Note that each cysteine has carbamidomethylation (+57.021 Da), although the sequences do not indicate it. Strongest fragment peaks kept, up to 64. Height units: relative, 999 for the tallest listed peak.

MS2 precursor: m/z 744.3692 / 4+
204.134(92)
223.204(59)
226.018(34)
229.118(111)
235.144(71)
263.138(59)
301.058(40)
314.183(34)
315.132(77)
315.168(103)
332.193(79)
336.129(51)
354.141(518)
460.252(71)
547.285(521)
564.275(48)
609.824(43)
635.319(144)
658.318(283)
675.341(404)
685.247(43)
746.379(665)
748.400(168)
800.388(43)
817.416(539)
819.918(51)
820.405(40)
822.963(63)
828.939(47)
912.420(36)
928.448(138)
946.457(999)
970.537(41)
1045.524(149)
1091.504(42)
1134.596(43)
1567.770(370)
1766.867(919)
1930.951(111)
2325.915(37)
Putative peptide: SEHPLAINKDIYADAQYVEAAQSQQGK
Estimated probability: 0.99
Not ruled out: nothing close
Mods: none; Theoretical neutral mass: 2973.4468 Da; Error: +0.3 ppm; Bonds covered: 17 of 26; Organism: Nitrososphaera viennensis; Neutral mass: 2973.448 Da; Stretches of unproven order: S1-H3, P4-L5, N8-I11, Y12-D14, G26-K27
Peak labels:
204.134(92) y2
223.204(59) ?
226.018(34) ?
229.118(111) DI internal
235.144(71) YV-CO internal
263.138(59) YV internal
301.058(40) ?
314.183(34) y3-H2O
315.132(77) DAQ internal
315.168(103) y3-NH3
332.193(79) y3
336.129(51) b3-H2O
354.141(518) b3
460.252(71) y4
547.285(521) y5
564.275(48) b5
609.824(43) b11^2+
635.319(144) b6
658.318(283) y6-NH3
675.341(404) y6
685.247(43) ?
746.379(665) y7
748.400(168) b7
800.388(43) y8-NH3
817.416(539) y8
819.918(51) b15^2+
820.405(40) ?
822.963(63) ?
828.939(47) ?
912.420(36) ?
928.448(138) y9-H2O
946.457(999) y9
970.537(41) ?
1045.524(149) y10
1091.504(42) ?
1134.596(43) ?
1567.770(370) b14
1766.867(919) b16
1930.951(111) ?
2325.915(37) ?

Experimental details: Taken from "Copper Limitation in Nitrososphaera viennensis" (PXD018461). The sample was obtained from Nitrososphaera viennensis EN76. Sample details: strain: EN76; material: cells; treatment: copper limitation (TETA chelator); time: 13 days; extract: TRIzol protein extract. Peptides were produced with trypsin as the protease. Recorded on Q Exactive Plus. The peak lists were processed by MaxQuant, which moves fragments of known charge to their 1+ m/z.